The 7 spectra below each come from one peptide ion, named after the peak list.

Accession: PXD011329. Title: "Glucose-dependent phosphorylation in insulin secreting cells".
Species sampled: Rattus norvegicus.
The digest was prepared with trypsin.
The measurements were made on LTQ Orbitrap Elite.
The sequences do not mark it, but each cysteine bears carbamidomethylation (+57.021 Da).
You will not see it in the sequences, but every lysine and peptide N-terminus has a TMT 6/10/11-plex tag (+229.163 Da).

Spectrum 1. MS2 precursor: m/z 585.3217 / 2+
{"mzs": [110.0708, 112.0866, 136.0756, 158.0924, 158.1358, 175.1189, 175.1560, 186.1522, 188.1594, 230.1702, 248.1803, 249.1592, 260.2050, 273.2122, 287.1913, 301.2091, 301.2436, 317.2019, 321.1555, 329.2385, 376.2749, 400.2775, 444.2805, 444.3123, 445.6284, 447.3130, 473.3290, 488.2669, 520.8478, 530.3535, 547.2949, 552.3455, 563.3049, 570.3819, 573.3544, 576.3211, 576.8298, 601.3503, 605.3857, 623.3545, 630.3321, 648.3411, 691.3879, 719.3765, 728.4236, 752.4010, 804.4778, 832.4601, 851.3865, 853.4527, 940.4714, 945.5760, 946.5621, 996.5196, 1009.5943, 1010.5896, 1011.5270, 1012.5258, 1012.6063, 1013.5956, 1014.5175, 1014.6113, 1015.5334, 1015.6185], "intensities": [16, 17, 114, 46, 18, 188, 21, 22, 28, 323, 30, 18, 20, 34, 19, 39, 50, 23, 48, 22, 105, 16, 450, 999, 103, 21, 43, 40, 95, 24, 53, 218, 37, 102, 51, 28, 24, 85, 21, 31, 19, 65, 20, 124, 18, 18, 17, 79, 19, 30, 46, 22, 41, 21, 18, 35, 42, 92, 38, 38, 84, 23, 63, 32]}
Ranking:
1) STETALYR: 99%
Mods: only the fixed ones
Chemical formula: C48[13C]4H85N12[15N]O17
Monoisotopic mass: 1168.6291 Da
Residues the ladder does not order: none
Annotation:
| m/z | ion |
|---|---|
| 112.09 | imm R-17 |
| 136.08 | imm Y |
| 158.09 | y1-17 |
| 175.12 | y1 |
| 230.17 | cleaved tag |
| 317.20 | b1 |
| 321.16 | y2-17 |
| 547.29 | b3 |
| 576.32 | precursor-18^2 |
| 623.35 | y5 |
| 630.33 | b4-18 |
| 648.34 | b4 |
| 691.39 | a5 |
| 719.38 | b5 |
| 752.40 | y6 |
| 832.46 | b6 |
| 853.45 | y7 |

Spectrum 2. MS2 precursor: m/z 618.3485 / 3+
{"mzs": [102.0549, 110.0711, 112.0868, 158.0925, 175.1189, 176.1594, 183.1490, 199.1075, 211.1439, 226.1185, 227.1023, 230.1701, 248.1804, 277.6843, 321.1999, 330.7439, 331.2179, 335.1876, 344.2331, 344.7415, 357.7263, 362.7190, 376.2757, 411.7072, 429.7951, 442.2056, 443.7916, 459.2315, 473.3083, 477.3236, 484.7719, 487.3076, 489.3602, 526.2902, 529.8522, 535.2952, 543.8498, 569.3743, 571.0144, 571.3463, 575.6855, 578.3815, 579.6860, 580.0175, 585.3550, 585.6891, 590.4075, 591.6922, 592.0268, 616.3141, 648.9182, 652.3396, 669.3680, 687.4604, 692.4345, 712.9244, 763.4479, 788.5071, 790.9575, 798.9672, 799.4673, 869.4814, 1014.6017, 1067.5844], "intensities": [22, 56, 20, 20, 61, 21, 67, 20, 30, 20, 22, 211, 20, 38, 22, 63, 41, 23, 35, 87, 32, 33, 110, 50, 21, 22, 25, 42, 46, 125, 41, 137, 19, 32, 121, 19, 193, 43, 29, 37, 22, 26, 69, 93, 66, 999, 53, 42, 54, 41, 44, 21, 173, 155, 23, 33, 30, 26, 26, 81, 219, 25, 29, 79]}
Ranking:
1) TKPTSLPISQS(ph)R: 85%
2) TKPTSLPIS(ph)QSR: 10%
Localization is not certain.
Mods: phosphorylation on S11
Chemical formula: C72[13C]8H140N19[15N]2O26P
Monoisotopic mass: 1852.0225 Da
Residues the ladder does not order: P3-T4, P7-I8, Q10-S11
Annotation, assuming the first:
| m/z | ion |
|---|---|
| 112.09 | imm R-17 |
| 158.09 | y1-17 |
| 175.12 | y1 |
| 183.15 | internal-LP-28 |
| 199.11 | internal-PT |
| 211.14 | internal-LP |
| 230.17 | cleaved tag |
| 331.22 | b1 |
| 335.19 | y6-98^2 |
| 344.74 | b2^2 |
| 443.79 | b4^2 |
| 459.23 | y4-98 |
| 487.31 | b5^2 |
| 543.85 | b6^2 |
| 585.69 | precursor-98^3 |
| 648.92 | b8^2 |
| 669.37 | y6-98 |
| 692.43 | b9^2 |
| 712.92 | y11-98^2 |
| 869.48 | y8-98 |
| 1067.58 | y10-98 |

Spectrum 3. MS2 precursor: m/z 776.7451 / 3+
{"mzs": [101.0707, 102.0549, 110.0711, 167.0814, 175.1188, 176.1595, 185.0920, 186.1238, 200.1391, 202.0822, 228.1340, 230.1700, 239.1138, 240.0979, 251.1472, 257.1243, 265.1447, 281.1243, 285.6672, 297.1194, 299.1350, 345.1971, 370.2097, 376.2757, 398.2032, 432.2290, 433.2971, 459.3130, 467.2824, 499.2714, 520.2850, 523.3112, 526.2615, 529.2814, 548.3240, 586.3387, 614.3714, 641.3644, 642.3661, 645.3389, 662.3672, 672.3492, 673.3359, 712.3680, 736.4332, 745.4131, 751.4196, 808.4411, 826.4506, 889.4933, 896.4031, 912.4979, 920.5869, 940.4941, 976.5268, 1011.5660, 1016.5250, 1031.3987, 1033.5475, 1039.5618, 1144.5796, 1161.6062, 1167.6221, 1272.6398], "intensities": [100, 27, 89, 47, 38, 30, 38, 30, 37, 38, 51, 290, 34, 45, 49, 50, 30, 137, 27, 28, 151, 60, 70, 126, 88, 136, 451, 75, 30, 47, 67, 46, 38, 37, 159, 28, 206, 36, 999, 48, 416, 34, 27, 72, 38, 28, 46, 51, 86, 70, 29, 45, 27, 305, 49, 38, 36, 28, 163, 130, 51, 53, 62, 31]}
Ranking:
1) DSPLPSNVQQGSNINDGK: 99%
Mods: only the fixed ones
Chemical formula: C92[13C]8H164N26[15N]2O35
Monoisotopic mass: 2327.2123 Da
Residues the ladder does not order: P5-S6, N13-I14
Annotation:
| m/z | ion |
|---|---|
| 101.07 | imm Q |
| 167.08 | internal-SP-18 |
| 185.09 | internal-SP |
| 200.14 | internal-VQ-28 |
| 202.08 | internal-SN |
| 228.13 | internal-VQ |
| 230.17 | cleaved tag |
| 257.12 | internal-QQ |
| 281.12 | internal-PSN-18 |
| 299.14 | internal-PSN |
| 345.20 | b1 |
| 376.28 | y1 |
| 398.20 | internal-PSNV |
| 432.23 | b2 |
| 433.30 | y2 |
| 526.26 | internal-PSNVQ |
| 529.28 | b3 |
| 548.32 | y3 |
| 614.37 | a4 |
| 642.37 | b4 |
| 645.34 | y10^2 |
| 662.37 | y4 |
| 808.44 | b6-18 |
| 826.45 | b6 |
| 889.49 | y6 |
| 912.50 | a7 |
| 940.49 | b7 |
| 976.53 | y7 |
| 1011.57 | a8 |
| 1016.53 | y8-17 |
| 1033.55 | y8 |
| 1039.56 | b8 |
| 1144.58 | y9-17 |
| 1161.61 | y9 |
| 1167.62 | b9 |
| 1272.64 | y10-17 |

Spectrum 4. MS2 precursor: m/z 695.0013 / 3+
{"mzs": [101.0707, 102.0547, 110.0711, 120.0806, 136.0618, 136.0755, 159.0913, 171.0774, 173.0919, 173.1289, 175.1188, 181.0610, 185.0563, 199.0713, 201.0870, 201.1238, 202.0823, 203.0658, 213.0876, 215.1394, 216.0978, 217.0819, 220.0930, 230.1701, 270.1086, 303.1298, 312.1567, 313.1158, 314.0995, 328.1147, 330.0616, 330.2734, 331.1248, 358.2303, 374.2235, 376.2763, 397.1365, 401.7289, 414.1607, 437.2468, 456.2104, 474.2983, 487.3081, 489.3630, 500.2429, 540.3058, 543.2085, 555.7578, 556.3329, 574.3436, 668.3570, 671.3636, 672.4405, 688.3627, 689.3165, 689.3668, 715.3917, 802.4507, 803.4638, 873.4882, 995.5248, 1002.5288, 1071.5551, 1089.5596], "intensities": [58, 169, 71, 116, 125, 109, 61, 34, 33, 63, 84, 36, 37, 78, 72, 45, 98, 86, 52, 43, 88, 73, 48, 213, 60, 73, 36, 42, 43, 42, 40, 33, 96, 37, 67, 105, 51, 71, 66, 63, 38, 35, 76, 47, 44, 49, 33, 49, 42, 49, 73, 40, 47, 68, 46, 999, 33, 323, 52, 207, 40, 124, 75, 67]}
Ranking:
1) SGLSDLAESLTNDTETNS: 99%
Mods: only the fixed ones
Chemical formula: C81[13C]4H140N21[15N]O38
Monoisotopic mass: 2081.9803 Da
Residues the ladder does not order: S1-G2, L10-T16, N17-S18
Annotation:
| m/z | ion |
|---|---|
| 102.05 | imm E |
| 173.09 | internal-AE-28 |
| 173.13 | internal-LS-28 |
| 199.07 | internal-ES-18 |
| 201.09 | internal-AE |
| 201.12 | internal-LS |
| 202.08 | y2-18 |
| 203.07 | y2-17 |
| 215.14 | internal-LT |
| 216.10 | internal-TN |
| 217.08 | internal-ES |
| 220.09 | y2 |
| 230.17 | cleaved tag |
| 303.13 | y3-18 |
| 313.12 | internal-TND-18 |
| 331.12 | internal-TND |
| 374.22 | b2 |
| 487.31 | b3 |
| 556.33 | b4-18 |
| 574.34 | b4 |
| 689.37 | b5 |
| 802.45 | b6 |
| 873.49 | b7 |
| 1002.53 | b8 |
| 1071.56 | b9-18 |
| 1089.56 | b9 |

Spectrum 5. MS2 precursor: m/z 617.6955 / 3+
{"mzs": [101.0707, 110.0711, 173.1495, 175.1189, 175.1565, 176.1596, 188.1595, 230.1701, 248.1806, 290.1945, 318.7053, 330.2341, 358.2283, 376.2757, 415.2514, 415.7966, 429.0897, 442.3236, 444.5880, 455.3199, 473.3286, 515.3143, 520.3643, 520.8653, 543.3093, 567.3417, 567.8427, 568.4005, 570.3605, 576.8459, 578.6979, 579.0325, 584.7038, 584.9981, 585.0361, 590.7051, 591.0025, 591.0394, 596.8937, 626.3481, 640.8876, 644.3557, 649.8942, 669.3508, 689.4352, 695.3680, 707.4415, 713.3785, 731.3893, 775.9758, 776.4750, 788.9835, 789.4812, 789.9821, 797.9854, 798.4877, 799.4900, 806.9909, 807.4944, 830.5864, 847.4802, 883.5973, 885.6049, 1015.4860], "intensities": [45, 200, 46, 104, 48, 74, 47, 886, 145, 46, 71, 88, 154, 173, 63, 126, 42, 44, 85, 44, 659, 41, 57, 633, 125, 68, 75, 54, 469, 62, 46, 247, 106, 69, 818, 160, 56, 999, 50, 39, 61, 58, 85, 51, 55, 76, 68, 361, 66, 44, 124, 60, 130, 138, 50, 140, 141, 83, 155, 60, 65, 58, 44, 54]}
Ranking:
1) QGQTS(ph)PIKPK: 98%
Mods: phosphorylation on S5
Chemical formula: C71[13C]12H143N17[15N]3O24P
Monoisotopic mass: 1850.0635 Da
Residues the ladder does not order: P6-I7
Annotation:
| m/z | ion |
|---|---|
| 101.07 | imm Q |
| 230.17 | cleaved tag |
| 330.23 | a1 |
| 358.23 | b1 |
| 376.28 | y1 |
| 415.25 | b2 |
| 415.80 | y3^2 |
| 455.32 | y2-18 |
| 473.33 | y2 |
| 515.31 | a3 |
| 520.87 | y5^2 |
| 543.31 | b3 |
| 568.40 | internal-PIK |
| 585.04 | precursor-98^3 |
| 626.35 | b4-18 |
| 640.89 | b8-98^2 |
| 644.36 | b4 |
| 713.38 | b5-98 |
| 830.59 | y3 |

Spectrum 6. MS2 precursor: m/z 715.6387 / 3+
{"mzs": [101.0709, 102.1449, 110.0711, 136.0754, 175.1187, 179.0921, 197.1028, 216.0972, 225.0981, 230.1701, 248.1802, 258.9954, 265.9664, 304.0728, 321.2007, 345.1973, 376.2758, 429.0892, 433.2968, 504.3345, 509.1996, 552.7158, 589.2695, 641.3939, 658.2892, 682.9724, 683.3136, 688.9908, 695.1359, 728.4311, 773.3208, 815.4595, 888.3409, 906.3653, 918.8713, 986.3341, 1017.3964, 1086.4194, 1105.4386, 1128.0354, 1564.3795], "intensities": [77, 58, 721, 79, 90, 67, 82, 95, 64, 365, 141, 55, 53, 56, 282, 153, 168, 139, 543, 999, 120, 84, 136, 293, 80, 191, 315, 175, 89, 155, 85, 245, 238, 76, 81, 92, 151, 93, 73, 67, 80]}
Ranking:
1) DEDS(ph)DDESQSSHAGK: 99%
Mods: phosphorylation on S4
Chemical formula: C76[13C]8H132N21[15N]2O40P
Monoisotopic mass: 2143.8949 Da
Residues the ladder does not order: E2-D3, S4-Q9
Annotation:
| m/z | ion |
|---|---|
| 101.07 | imm Q |
| 110.07 | imm H |
| 197.10 | internal-SH-28 |
| 216.10 | internal-SQ |
| 225.10 | internal-SH |
| 230.17 | cleaved tag |
| 321.20 | y4^2 |
| 345.20 | b1 |
| 376.28 | y1 |
| 433.30 | y2 |
| 504.33 | y3 |
| 589.27 | b3 |
| 641.39 | y4 |
| 658.29 | b4-98 |
| 728.43 | y5 |
| 773.32 | b5-98 |
| 815.46 | y6 |
| 888.34 | b6-98 |

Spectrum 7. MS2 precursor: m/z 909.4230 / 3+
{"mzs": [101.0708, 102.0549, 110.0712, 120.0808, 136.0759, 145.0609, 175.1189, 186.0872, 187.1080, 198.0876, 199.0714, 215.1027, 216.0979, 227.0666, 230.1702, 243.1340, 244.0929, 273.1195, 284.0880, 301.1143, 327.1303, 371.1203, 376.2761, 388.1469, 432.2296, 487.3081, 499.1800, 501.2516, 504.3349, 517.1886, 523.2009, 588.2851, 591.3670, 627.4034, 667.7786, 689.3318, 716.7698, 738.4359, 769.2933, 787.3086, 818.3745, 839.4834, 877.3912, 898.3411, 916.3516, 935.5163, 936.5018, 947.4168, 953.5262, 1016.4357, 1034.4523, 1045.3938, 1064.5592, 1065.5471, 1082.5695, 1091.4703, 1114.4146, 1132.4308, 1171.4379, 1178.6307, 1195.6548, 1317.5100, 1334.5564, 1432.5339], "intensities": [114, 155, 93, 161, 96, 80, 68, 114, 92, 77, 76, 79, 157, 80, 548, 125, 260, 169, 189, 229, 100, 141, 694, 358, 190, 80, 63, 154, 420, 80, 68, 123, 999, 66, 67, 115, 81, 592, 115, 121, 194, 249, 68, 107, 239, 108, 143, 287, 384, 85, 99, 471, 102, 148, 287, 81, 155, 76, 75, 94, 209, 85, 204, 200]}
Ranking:
1) SDS(ph)STEESGQDVLENTFSQK: 90%
2) SDSS(ph)TEESGQDVLENTFSQK: 10%
Localization is not certain.
Mods: phosphorylation on S3
Chemical formula: C104[13C]8H179N26[15N]2O48P
Monoisotopic mass: 2725.2373 Da
Residues the ladder does not order: S1-D2, S3-T5, G9-Q10
Annotation, assuming the first:
| m/z | ion |
|---|---|
| 101.07 | imm Q |
| 102.05 | imm E |
| 120.08 | imm F |
| 145.06 | internal-SG |
| 186.09 | internal-GQ |
| 187.11 | internal-DV-28 |
| 198.09 | internal-NT-18 |
| 215.10 | internal-DV |
| 216.10 | internal-NT |
| 230.17 | cleaved tag |
| 243.13 | internal-LE |
| 244.09 | internal-QD |
| 273.12 | internal-SGQ |
| 301.11 | internal-GQD |
| 376.28 | y1 |
| 388.15 | internal-SGQD |
| 432.23 | b2 |
| 487.31 | y2-17 |
| 501.25 | b3-98 |
| 504.33 | y2 |
| 588.29 | b4-98 |
| 591.37 | y3 |
| 689.33 | b5-98 |
| 738.44 | y4 |
| 769.29 | b5-18 |
| 787.31 | b5 |
| 818.37 | b6-98 |
| 839.48 | y5 |
| 898.34 | b6-18 |
| 916.35 | b6 |
| 935.52 | y6-18 |
| 936.50 | y6-17 |
| 947.42 | b7-98 |
| 953.53 | y6 |
| 1034.45 | b8-98 |
| 1045.39 | b7 |
| 1064.56 | y7-18 |
| 1065.55 | y7-17 |
| 1082.57 | y7 |
| 1091.47 | b9-98 |
| 1114.41 | b8-18 |
| 1132.43 | b8 |
| 1171.44 | b9-18 |
| 1178.63 | y8-17 |
| 1195.65 | y8 |
| 1317.51 | b10 |
| 1334.56 | b11-98 |
| 1432.53 | b11 |